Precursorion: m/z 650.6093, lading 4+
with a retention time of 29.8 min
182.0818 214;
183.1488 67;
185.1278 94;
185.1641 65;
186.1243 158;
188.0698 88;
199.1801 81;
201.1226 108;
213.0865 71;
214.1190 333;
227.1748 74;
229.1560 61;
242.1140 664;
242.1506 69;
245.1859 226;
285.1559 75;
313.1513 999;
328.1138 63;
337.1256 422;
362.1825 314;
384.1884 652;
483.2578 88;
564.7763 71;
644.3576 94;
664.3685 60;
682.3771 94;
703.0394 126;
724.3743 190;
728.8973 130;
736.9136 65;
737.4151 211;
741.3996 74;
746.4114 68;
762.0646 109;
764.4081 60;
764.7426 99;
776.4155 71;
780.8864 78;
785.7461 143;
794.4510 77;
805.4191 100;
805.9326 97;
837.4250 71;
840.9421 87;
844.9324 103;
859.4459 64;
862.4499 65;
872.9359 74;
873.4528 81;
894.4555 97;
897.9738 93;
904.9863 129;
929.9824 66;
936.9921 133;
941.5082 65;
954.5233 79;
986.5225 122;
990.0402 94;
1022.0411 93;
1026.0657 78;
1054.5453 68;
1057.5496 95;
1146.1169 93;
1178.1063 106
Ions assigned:
245.1859	y2
242.1140	b2
313.1513	b3
384.1884	b4
483.2578	b5
724.3743	b20^3
762.0646	b21^3
1178.1063	b22^2
785.7461	b22^3
227.1748	y2-H2O
986.5225	y9-H2O
214.1190	a2
285.1559	a3
185.1278	internal-IA
242.1506	internal-VAA
Proposed peptide: (fo)-NVAAVKAPGFGDRRKAM(ox)LEDIAIL [40%]

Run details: Sampled organism(s): Nitrospira moscoviensis. Sample conditions: strain: M-1; genome: NZ_CP011801.1; material: cells; medium: NOB mineral salts medium with nitrite; setting: membrane bioreactor, steady state; extract: membrane protein fraction (DDM solubilised). The digestion used chymotrypsin. Mass spectrometer used: Q Exactive.